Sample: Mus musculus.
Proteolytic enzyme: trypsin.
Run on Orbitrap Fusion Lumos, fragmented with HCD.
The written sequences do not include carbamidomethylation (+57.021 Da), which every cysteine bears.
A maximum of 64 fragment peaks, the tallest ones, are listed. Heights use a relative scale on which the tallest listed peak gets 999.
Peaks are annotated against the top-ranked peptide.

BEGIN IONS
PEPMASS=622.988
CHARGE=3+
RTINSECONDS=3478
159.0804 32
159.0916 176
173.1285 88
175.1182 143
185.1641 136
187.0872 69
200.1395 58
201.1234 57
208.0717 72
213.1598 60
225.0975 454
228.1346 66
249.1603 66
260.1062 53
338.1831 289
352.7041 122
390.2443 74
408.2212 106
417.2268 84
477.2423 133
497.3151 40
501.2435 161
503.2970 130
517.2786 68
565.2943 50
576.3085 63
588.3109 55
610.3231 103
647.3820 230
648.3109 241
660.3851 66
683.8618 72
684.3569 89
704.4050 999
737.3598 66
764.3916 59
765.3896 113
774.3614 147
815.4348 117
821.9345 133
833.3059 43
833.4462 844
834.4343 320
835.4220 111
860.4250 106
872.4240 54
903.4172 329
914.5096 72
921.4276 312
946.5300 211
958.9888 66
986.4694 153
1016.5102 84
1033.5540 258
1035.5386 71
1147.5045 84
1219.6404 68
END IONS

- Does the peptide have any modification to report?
  No, none to report.

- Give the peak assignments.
  Imm-W 159.0916
SL-CO internal 173.1285
y1+ 175.1182
SL internal 201.1234
b2+ 225.0975
b3+ 338.1831
y7++ 352.7041
y3+ 390.2443
y8-H2O++ 408.2212
y8++ 417.2268
b4+ 501.2435
y10++ 517.2786
y11++ 610.3231
y6+ 647.3820
b5+ 648.3109
y12++ 683.8618
y7+ 704.4050
y13++ 765.3896
y8-H2O+ 815.4348
y14++ 821.9345
y8+ 833.4462
b7-H2O+ 903.4172
b7+ 921.4276
y9+ 946.5300
b8-H2O+ 1016.5102
y10+ 1033.5540
y11+ 1219.6404

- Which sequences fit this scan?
  SHIYFWSLEGGSLSKR, probability 99%

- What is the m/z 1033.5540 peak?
  That peak, m/z 1033.5540, is y10+: the last 10 residues (SLEGGSLSKR), charge 1+.

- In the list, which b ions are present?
  b2, b3, b4, b5 and b7.

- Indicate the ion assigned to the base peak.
  The m/z 704.4050 peak is y7+, meaning the last 7 residues (GGSLSKR), charge 1+.